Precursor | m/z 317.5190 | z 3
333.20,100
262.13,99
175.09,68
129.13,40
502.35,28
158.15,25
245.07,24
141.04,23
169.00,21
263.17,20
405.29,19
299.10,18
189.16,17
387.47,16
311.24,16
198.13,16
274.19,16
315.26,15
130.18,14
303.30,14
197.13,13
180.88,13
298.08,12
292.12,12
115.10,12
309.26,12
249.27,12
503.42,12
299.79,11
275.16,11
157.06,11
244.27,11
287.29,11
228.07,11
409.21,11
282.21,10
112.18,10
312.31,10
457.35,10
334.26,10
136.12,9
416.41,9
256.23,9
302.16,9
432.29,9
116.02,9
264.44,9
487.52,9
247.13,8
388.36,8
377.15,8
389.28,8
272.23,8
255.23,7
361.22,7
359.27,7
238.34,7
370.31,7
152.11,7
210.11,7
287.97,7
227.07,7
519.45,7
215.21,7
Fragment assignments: 175.09: y1 +R; 262.13: y2 +S; 333.20: y3 +A; 432.29: y4 +V; 292.12: b2 +KY; 405.29: b3 +I; 157.06: y1-H2O; 245.07: y2-NH3; 377.15: a3; 136.12: imm Y
Sequence: KYINVASR - near certain, 99%
Modifications: none | Precursor error: +0.7 ppm | Protein: PTS fructose transporter subunit IIA (BK022_20445, A0A1S1P2A8) | Protein positions: 121-128 | Species: Methylorubrum extorquens | Order not fixed by the main ion series: K1-Y2

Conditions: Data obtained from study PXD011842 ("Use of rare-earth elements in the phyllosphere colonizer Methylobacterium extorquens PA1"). Sample from Methylorubrum extorquens PA1. Conditions of this sample: strain: PA1; material: bacterial cells. The protease here was trypsin. Fragmentation: HCD; instrument: Orbitrap Fusion. The fragment scans are low resolution (about ±0.5 m/z).